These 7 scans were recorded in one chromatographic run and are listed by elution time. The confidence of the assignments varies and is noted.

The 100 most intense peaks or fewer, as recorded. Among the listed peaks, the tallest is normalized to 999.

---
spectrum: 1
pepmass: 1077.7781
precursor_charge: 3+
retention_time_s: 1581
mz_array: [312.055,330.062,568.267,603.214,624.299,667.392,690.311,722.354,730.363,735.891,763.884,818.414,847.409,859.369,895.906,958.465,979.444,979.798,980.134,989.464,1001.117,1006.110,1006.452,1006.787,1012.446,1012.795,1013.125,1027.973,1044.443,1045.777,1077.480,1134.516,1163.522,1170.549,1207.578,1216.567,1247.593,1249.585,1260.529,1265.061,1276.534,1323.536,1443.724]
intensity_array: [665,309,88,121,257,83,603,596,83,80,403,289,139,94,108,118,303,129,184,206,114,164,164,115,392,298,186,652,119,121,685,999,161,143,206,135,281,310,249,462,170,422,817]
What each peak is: [(690.311, "y6"), (818.414, "y7 +K"), (1134.516, "y11"), (1247.593, "y12 +I"), (624.299, "y12^2+"), (1443.724, "y14 +PV"), (722.354, "y14^2+"), (603.214, "b6"), (763.884, "y15-H3PO4^2+"), (895.906, "y17-H3PO4^2+"), (1216.567, "y25-H3PO4^2+"), (1265.061, "y26-H3PO4^2+"), (1323.536, "b15-H2O"), (1044.443, "prec-H3PO4^3+")]
Best match: SHM(ox)SGSPGPGGSNTAPS(ph)T(ph)PVIGGSDKPGMEEK via the M+2 peak (0.35) / SHM(ox)SGSPGPGGS(ph)NTAPST(ph)PVIGGSDKPGMEEK via the M+2 peak (0.25) / SHM(ox)SGSPGPGGSNT(ph)APST(ph)PVIGGSDKPGMEEK via the M+2 peak (0.20)

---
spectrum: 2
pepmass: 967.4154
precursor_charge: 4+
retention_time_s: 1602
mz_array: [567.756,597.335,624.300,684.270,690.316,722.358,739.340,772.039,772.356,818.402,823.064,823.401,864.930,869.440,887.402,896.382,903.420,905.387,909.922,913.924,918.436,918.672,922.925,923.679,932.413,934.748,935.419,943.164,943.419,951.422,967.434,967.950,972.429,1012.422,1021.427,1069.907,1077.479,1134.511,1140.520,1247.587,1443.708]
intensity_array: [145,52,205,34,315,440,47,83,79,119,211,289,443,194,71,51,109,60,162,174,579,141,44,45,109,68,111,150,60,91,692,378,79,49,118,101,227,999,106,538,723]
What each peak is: none
Best match: unknown

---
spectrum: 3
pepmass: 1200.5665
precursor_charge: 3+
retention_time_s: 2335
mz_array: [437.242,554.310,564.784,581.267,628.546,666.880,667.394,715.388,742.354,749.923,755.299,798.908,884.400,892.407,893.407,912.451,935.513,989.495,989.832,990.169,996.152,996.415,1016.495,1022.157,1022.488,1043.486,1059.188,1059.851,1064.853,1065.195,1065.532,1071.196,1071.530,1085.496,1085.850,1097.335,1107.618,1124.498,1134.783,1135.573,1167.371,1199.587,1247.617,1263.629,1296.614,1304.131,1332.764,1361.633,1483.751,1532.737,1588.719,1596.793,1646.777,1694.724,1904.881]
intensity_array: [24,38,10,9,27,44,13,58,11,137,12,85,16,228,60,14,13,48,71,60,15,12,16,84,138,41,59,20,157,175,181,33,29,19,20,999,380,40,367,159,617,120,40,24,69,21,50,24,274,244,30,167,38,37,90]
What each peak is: [(1107.618, "y11"), (554.310, "y11^2+"), (1332.764, "y13 +PK"), (666.880, "y13^2+"), (1596.793, "y15 +PS(ph)"), (798.908, "y15^2+"), (1296.614, "y24^2+"), (437.242, "b4"), (935.513, "y9-H2O"), (749.923, "y15-H3PO4^2+"), (1247.617, "y24-H3PO4^2+"), (1532.737, "y29-H3PO4^2+"), (1361.633, "b13-H3PO4"), (1904.881, "b18-H3PO4")]
Best match: PLPEPSEQEGES(ph)VKASQEPS(ph)PKPGTEVIPAAPR via the M+1 peak (0.30) / PLPEPSEQEGESVKAS(ph)QEPS(ph)PKPGTEVIPAAPR via the M+1 peak (0.25)

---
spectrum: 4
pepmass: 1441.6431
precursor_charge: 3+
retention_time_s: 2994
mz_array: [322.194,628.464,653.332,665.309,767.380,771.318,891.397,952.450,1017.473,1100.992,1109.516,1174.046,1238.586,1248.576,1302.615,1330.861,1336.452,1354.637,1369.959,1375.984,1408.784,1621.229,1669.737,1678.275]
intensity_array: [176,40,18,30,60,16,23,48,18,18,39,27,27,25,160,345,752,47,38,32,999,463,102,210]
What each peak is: [(322.194, "y2 +FR"), (665.309, "y5 +PMD"), (891.397, "y7 +PE"), (952.450, "y16^2+"), (1109.516, "y19^2+ +GQE"), (1174.046, "y20^2+ +E"), (1302.615, "y22^2+ +EK"), (1100.992, "y19-NH3^2+"), (1621.229, "y28-H3PO4^2+"), (1678.275, "y29-H3PO4^2+")]
Best match: SEPVINNDNPLES(ph)NDEKEGQEATC(cam)SRPQIVPEPMDFR via the M+1 peak (0.80) / S(ph)EPVINNDNPLESNDEKEGQEATC(cam)SRPQIVPEPMDFR via the M+1 peak (0.10)

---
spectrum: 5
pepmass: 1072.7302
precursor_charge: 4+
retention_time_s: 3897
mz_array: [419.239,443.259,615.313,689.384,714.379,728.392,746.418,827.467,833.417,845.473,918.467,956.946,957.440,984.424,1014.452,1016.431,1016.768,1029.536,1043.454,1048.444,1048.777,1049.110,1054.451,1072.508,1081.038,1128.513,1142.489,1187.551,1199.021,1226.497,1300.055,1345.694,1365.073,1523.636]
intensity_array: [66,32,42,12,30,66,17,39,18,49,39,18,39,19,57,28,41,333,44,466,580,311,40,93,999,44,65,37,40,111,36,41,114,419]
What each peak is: [(833.417, "y8"), (1029.536, "y10 +PV"), (1345.694, "y13 +GMK"), (956.946, "y17^2+"), (1014.452, "y18^2+ +D"), (689.384, "b6"), (746.418, "b7 +G"), (845.473, "b8 +V"), (1199.021, "y21-NH3^2+"), (1300.055, "y23-NH3^2+"), (443.259, "b4-H2O"), (728.392, "b7-H2O"), (827.467, "b8-H2O"), (957.440, "y17^2+ isotope")]
Best match: FIVTLDGVPS(ph)PPGYM(ox)SDQEEDMC(cam)FEGMKPVNQTAASNK via the M+2 peak (0.35) / FIVTLDGVPSPPGY(ph)M(ox)SDQEEDMC(cam)FEGMKPVNQTAASNK via the M+2 peak (0.15) / FIVTLDGVPSPPGYM(ox)S(ph)DQEEDMC(cam)FEGMKPVNQTAASNK via the M+2 peak (0.10)

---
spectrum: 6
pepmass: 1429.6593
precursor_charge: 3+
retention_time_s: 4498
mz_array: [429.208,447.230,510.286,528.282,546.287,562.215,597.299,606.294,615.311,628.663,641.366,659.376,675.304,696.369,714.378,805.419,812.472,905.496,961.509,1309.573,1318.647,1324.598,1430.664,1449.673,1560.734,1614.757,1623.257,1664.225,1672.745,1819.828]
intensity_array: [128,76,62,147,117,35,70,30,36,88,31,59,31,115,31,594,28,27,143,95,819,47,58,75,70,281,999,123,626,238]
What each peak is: [(805.419, "y6"), (961.509, "y8 +GV"), (1318.647, "y11 +PME"), (1819.828, "y15"), (1664.225, "y28-NH3^2+"), (615.311, "b6-H2O"), (714.378, "b7-H2O"), (659.376, "int PTFTVI")]
Best match: SVPTFTVIPEGPRS(ph)PS(ph)PLMVVDNEEEPMEGVPLEQYR via the M+1 peak (0.20) / SVPTFTVIPEGPRS(ph)PS(ph)PLMVVDN(deam)EEEPMEGVPLEQYR (0.10) / S(ph)VPTFTVIPEGPRSPS(ph)PLMVVDNEEEPMEGVPLEQYR via the M+1 peak (0.10) / S(ph)VPTFTVIPEGPRS(ph)PSPLMVVDNEEEPMEGVPLEQYR via the M+1 peak (0.10)

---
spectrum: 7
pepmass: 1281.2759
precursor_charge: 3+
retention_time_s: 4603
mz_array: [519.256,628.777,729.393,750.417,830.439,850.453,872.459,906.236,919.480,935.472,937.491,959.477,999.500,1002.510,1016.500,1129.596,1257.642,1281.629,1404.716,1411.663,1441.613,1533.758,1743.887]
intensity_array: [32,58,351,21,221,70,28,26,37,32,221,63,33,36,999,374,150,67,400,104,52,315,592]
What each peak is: [(519.256, "y4"), (729.393, "y6 +PL"), (830.439, "y7 +T"), (959.477, "y8 +E"), (1016.500, "y9 +G"), (1129.596, "y10 +I"), (1257.642, "y11 +Q"), (1404.716, "y12 +F"), (1533.758, "y13 +E"), (1743.887, "y15 +PI"), (872.459, "y15^2+"), (850.453, "b8"), (937.491, "b9 +S"), (1411.663, "b13"), (919.480, "b9-H2O")]
Best match: KYSLGSITSPS(ph)PISS(ph)PTFSPIEFQIGETPLSEQR via the M+1 peak (0.20) / KYSLGSITSPS(ph)PISSPTFS(ph)PIEFQIGETPLSEQR via the M+1 peak (0.20) / KYSLGSITSPSPISS(ph)PTFS(ph)PIEFQIGETPLSEQR via the M+1 peak (0.15) / KYSLGSITSPS(ph)PIS(ph)SPTFSPIEFQIGETPLSEQR via the M+1 peak (0.05)

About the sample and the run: The biological material was derived from Homo sapiens. This study builds and validates an enrichment method, Response Marker Enrichment Analysis, for inferring the effects of drugs on cancer cells from proteomics data. In this phosphoproteomics set, three acute myeloid leukaemia cell lines (P31/FUJ, MV4-11, HL-60) were treated with cytarabine for 2, 6 or 24 hours or left as controls, in triplicate, to build compound activity marker signatures. Recorded for this sample: strain: P31/FUJ; material: acute myeloid leukaemia cell line cells; health: acute myeloid leukaemia; treatment: cytarabine; dose: 2 µM; time: 24 h; extract: phosphopeptide enrichment (TiO2). The peptides result from digestion with trypsin. For these measurements the instrument was Q Exactive.